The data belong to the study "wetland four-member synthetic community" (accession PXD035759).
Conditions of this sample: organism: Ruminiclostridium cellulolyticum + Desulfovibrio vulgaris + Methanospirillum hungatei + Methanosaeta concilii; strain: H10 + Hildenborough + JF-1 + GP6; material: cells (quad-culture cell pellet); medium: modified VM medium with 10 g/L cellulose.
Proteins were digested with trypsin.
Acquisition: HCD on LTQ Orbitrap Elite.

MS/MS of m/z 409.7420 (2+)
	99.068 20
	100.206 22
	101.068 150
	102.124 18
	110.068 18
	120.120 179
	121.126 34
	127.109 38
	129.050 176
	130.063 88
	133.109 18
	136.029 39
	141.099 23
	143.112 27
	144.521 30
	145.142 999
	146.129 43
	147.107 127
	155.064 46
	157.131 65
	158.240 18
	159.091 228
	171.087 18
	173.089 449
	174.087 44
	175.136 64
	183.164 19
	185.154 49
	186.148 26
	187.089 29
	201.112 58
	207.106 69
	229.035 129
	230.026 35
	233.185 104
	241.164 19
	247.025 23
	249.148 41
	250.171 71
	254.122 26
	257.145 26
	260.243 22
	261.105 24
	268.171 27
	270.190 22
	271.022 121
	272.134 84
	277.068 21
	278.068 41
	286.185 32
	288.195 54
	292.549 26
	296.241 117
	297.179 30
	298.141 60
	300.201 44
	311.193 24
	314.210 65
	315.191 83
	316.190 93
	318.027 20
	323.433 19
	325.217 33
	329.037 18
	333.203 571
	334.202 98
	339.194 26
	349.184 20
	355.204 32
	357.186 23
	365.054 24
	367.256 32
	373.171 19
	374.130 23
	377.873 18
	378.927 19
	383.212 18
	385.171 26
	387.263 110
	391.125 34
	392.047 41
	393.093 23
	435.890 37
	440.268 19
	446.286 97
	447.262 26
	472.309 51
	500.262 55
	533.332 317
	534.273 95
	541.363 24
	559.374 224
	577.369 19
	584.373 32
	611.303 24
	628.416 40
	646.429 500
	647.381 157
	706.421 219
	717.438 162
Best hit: TALSIWK [99%]
Modifications: none
Chemical formula: C39H63N9O10
Share of listed intensity explained: 35%
Bonds covered: 6 of 6
Source protein: Extracellular solute-binding protein family 1 (Ccel_2112, B8I424)
Residues: 327-333
Species: Ruminiclostridium cellulolyticum
Peptide ends: one end was not made by the enzyme
Stretches of unproven order: none
Annotation: 147.107 is y1 +K, 333.203 is y2 +W, 446.286 is y3 +I, 533.332 is y4 +S, 646.429 is y5 +L, 717.438 is y6 +A, 173.089 is b2 +TA, 286.185 is b3 +L, 628.416 is y5-18, 315.191 is y5-17(2+), 268.171 is b3-18, 355.204 is b4-18, 314.210 is LSI internal, 159.091 is Imm-W, 334.202 is y2 M+1